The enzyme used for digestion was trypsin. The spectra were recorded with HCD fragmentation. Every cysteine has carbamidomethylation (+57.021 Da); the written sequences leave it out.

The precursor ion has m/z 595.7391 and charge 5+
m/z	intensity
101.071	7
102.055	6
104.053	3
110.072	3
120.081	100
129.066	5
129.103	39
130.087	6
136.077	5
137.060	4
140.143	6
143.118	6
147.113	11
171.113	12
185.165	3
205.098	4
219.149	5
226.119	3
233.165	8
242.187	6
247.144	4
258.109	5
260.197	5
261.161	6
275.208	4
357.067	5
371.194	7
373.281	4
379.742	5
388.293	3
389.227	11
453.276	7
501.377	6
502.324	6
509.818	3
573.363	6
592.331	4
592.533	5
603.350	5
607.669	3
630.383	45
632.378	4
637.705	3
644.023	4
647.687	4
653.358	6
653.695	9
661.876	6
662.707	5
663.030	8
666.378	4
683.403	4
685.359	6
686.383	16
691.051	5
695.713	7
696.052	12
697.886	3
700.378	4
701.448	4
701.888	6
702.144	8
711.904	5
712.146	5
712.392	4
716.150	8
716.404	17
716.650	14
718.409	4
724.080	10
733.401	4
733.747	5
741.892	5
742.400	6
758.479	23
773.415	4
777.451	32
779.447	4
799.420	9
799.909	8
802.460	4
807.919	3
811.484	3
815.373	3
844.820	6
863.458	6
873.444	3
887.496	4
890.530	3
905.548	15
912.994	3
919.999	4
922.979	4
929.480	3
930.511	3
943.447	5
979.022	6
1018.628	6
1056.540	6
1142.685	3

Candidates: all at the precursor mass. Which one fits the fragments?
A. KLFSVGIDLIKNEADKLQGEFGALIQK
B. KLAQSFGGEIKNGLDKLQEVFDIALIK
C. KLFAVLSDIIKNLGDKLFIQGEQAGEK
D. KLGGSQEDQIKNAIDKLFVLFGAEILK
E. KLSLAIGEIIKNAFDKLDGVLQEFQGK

D = KLGGSQEDQIKNAIDKLFVLFGAEILK. Matches among the b and y ions: 5 for A, 5 for B, 2 for C, 22 for D and 2 for E.

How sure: 0.99
Peak annotations:
mz,ion
147.11,y1
260.20,y2
373.28,y3
502.32,y4
573.36,y5
630.38,y6
777.45,y7
389.23,y7 2+
890.53,y8
844.82,y22 3+
242.19,b2
815.37,b8
943.45,b9
1056.54,b10
685.36,b13 2+
741.89,b14 2+
799.42,b15 2+
863.46,b16 2+
920.00,b17 2+
662.71,b18 3+
695.71,b19 3+
733.40,b20 3+
129.10,y1-H2O
130.09,y1-NH3
887.50,y16-NH3 2+
592.33,parent-NH3 5+
258.11,internal-GAE
371.19,internal-GAEI
101.07,Imm-Q
102.06,Imm-E
120.08,Imm-F
592.53,parent-NH3 5+ isotope
696.05,b19 3+ isotope
742.40,b14 2+ isotope